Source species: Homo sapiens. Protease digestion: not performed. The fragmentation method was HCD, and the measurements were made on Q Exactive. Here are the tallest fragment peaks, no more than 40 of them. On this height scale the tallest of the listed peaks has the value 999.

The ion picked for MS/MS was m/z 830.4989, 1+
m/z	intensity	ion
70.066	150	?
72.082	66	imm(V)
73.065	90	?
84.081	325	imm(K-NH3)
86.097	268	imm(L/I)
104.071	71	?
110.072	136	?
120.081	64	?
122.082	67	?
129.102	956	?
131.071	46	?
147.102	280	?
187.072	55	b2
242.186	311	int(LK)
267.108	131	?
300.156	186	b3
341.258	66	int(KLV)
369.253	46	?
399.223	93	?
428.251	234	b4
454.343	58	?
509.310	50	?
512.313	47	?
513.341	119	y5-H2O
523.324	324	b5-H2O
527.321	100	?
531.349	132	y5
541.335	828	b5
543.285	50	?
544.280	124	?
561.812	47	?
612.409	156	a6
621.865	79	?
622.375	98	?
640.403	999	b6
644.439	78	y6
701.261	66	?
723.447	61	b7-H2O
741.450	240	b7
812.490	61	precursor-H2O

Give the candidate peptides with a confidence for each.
{"GELKLVTA": "almost certain, 99%"}

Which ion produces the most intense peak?
The ion observed at m/z 640.403 is b6. It represents the first 6 residues (GELKLV), charge 1+.

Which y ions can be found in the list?
y5 and y6.

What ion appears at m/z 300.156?
The peak at m/z 300.156 is b3: the first 3 residues (GEL), charge 1+.

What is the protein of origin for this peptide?
Denticleless protein homolog (DTL, Q9NZJ0), residues 109 to 116.